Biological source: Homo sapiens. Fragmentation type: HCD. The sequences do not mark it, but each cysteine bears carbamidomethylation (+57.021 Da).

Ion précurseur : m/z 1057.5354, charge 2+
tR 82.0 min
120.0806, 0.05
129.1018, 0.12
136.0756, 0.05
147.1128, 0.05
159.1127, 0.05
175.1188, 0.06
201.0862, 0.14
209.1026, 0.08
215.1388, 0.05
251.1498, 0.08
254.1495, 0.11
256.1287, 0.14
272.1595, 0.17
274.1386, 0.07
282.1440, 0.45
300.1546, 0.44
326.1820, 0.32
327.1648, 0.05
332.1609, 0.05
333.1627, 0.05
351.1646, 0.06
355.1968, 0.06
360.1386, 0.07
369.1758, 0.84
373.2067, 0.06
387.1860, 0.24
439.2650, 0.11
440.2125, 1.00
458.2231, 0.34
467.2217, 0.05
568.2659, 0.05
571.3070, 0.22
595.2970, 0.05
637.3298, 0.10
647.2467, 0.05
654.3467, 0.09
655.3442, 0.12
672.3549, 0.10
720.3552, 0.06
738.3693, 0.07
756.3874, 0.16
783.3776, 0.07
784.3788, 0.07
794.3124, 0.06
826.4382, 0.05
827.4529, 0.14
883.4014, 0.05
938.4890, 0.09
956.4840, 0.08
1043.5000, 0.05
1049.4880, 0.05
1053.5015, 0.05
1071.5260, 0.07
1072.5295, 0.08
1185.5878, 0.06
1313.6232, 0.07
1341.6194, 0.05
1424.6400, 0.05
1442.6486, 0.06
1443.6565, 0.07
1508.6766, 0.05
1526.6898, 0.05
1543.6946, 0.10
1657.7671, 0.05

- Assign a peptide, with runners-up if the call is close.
  (ac)-ASVSALTEELDSITSELHAV
Reliability: confident

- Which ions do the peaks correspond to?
  b(2) (201.0862), int(HA) (209.1026), int(LT) (215.1388), int(LH) (251.1498), int(SVS-H2O) (256.1287), a(3) (272.1595), int(SVS) (274.1386), b(3)-H2O (282.1440), b(3) (300.1546), y(3) (326.1820), int(TEE) (360.1386), b(4)-H2O (369.1758), int(SALT) (373.2067), b(4) (387.1860), y(4) (439.2650), b(5)-H2O (440.2125), b(5) (458.2231), int(SELH) (467.2217), b(6) (571.3070), y(6)-H2O (637.3298), b(7)-H2O (654.3467), y(6) (655.3442), b(7) (672.3549), y(7)-H2O (738.3693), y(7) (756.3874), y(9)-H2O (938.4890), y(10) (1071.5260), y(10) isotope (1072.5295), b(16)-H2O (1657.7671)

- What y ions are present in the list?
  y3, y4, y6, y7 and y10.

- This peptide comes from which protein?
  ATP-dependent DNA helicase Q1 (RECQL, P46063), residues 2 to 21.

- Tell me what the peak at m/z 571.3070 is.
  m/z 571.3070, ion b(6), the first 6 residues (ASVSAL), charge 1+.